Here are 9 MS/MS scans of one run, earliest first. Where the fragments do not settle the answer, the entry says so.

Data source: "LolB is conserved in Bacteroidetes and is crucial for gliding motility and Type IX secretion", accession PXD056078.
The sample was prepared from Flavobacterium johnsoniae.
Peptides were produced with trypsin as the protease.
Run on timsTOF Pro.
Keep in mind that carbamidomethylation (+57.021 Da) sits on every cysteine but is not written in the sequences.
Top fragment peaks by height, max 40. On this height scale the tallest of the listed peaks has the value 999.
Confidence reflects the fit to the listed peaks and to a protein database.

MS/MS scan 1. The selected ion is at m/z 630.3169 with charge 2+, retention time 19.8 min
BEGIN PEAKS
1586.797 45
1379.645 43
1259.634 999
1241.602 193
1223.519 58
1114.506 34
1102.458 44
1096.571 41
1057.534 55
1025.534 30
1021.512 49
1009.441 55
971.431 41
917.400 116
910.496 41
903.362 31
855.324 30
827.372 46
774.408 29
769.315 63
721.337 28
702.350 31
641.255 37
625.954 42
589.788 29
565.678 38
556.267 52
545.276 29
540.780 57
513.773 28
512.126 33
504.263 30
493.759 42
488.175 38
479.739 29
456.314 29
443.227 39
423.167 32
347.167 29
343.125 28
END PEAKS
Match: YADTHTDLPVK 90%
Species: Flavobacterium johnsoniae
Measured neutral mass: 1258.619 Da
Annotation: 456.314 = y4, 910.496 = y8, 1025.534 = y9, 1096.571 = y10, 917.400 = b8, 504.263 = y9-H2O++, 1259.634 = prec

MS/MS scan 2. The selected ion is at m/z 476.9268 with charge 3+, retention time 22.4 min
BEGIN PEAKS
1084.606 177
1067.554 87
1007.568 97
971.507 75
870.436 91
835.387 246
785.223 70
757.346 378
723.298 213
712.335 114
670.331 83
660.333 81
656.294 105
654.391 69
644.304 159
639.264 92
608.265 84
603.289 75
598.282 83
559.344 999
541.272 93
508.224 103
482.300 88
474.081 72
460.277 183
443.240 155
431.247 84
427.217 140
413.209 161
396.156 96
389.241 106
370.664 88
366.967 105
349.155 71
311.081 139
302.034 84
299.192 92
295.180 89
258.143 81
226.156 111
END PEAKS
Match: TDKPSNNIVALEK 90%
Measured neutral mass: 1427.759 Da
Annotation: 389.241 = y3, 460.277 = y4, 559.344 = y5, 1084.606 = y10, 757.346 = b7, 870.436 = b8, 258.143 = y2-H2O, 370.664 = b7-NH3++

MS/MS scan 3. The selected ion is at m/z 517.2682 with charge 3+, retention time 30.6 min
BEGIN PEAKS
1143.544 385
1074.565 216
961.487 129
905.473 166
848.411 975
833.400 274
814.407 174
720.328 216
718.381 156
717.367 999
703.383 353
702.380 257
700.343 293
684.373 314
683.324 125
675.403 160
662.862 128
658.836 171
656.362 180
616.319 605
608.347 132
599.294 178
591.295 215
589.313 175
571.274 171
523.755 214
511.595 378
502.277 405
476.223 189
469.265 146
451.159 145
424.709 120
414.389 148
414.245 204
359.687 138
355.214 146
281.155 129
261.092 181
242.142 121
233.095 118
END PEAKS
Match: SKEMILMTNFAHK 99%
Species: Flavobacterium johnsoniae
Measured neutral mass: 1548.783 Da
Annotation: 355.214 = y3, 502.277 = y4, 616.319 = y5, 717.367 = y6, 848.411 = y7, 424.709 = y7++, 961.487 = y8, 1074.565 = y9, 476.223 = b4, 589.313 = b5, 702.380 = b6, 599.294 = y5-NH3, 700.343 = y6-NH3, 658.836 = y11-H2O++, 684.373 = b6-H2O, 511.595 = prec-NH3+++, 233.095 = internal MT, 261.092 = internal EM

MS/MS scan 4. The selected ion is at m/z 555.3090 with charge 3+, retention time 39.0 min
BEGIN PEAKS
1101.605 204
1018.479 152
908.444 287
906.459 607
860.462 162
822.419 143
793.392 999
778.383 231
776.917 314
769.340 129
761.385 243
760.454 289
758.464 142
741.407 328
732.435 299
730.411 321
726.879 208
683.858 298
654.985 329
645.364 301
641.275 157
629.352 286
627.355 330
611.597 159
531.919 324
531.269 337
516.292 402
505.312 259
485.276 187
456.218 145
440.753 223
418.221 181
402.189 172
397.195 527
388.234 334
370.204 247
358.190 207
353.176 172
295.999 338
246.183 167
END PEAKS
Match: IVDHVNDLLEQIQK 60%
Measured neutral mass: 1662.905 Da
Annotation: 645.364 = y5, 793.392 = b7, 397.195 = b7++, 906.459 = b8, 627.355 = y5-H2O, 741.407 = y6-NH3

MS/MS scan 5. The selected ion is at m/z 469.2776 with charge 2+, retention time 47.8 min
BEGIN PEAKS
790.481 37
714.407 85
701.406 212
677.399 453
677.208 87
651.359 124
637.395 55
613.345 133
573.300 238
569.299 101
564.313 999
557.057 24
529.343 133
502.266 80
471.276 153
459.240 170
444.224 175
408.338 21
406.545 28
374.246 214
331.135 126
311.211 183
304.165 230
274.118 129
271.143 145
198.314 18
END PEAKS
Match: FLLFIER 95%
Species: Flavobacterium johnsoniae
Measured neutral mass: 936.541 Da
Annotation: 304.165 = y2, 564.313 = y4, 677.399 = y5, 790.481 = y6, 374.246 = b3

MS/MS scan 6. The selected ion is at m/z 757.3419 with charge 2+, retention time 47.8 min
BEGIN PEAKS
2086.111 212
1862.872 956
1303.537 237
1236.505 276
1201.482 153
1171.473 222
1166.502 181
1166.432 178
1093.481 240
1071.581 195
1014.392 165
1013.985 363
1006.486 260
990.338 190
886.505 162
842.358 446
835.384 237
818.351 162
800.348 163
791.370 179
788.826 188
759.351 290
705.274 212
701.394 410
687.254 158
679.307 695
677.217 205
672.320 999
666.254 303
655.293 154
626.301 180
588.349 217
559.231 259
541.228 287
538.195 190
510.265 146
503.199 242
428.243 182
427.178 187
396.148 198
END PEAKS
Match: SEIDNLYNGNDFI 90%
Measured neutral mass: 1512.669 Da
Annotation: 679.307 = y6, 842.358 = y7, 559.231 = b5, 672.320 = b6, 835.384 = b7, 1166.502 = y10-H2O, 427.178 = b4-H2O, 541.228 = b5-H2O, 655.293 = b6-NH3, 818.351 = b7-NH3

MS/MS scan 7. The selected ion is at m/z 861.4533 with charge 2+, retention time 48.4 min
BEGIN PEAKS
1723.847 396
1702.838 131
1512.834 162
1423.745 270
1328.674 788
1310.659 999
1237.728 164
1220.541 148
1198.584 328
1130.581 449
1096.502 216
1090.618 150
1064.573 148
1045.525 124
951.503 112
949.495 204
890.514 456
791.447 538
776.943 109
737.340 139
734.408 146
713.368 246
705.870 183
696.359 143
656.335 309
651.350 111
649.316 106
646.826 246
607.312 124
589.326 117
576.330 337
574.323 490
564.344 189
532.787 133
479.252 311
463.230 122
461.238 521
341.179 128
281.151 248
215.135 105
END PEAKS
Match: YTITIPAHAMQTLVY 90%
Species: Flavobacterium johnsoniae
Measured neutral mass: 1720.892 Da
Annotation: 281.151 = y2, 1130.581 = y10, 479.252 = b4, 1328.674 = b12, 737.340 = y6-NH3, 461.238 = b4-H2O, 574.323 = b5-H2O, 1310.659 = b12-H2O, 656.335 = b12-NH3++, 1423.745 = b13-H2O

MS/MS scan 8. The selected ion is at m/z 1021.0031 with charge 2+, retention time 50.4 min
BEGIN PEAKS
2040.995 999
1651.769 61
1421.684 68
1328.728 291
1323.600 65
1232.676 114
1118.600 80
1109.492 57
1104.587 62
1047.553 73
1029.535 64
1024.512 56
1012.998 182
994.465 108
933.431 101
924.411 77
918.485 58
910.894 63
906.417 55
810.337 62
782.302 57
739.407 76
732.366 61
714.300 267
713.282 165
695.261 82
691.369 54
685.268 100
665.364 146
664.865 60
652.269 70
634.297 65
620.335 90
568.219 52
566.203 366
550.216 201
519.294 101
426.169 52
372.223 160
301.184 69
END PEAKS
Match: TDAYDFPLAEANITFAPGK 99%
Species: Flavobacterium johnsoniae
Measured neutral mass: 2039.992 Da
Annotation: 301.184 = y3, 372.223 = y4, 519.294 = y5, 620.335 = y6, 1047.553 = y10, 1118.600 = y11, 1328.728 = y13, 664.865 = y13++, 566.203 = b5, 713.282 = b6, 810.337 = b7, 994.465 = b9, 1421.684 = b13, 1029.535 = y10-H2O, 695.261 = b6-H2O, 1651.769 = b15-H2O, 2040.995 = prec, 426.169 = internal YDF

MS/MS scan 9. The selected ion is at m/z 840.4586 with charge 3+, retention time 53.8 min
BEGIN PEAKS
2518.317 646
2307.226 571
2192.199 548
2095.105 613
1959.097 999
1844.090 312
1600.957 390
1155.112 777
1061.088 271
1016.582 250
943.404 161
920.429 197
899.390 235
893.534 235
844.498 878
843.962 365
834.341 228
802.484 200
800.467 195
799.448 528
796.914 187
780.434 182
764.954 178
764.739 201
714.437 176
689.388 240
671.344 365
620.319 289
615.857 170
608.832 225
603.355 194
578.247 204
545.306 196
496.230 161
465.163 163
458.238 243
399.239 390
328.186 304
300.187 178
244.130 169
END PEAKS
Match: IVDAYDGVSATVVGGVITLSGEIKR 90%
Species: Flavobacterium johnsoniae
Measured neutral mass: 2518.354 Da
Annotation: 689.388 = y6, 802.484 = y7, 714.437 = y14++, 764.954 = y15++, 800.467 = y16++, 893.534 = y18++, 1061.088 = y21++, 2192.199 = y22, 2307.226 = y23, 328.186 = b3, 920.429 = b9, 300.187 = a3, 244.130 = internal GVS, 465.163 = internal DAYD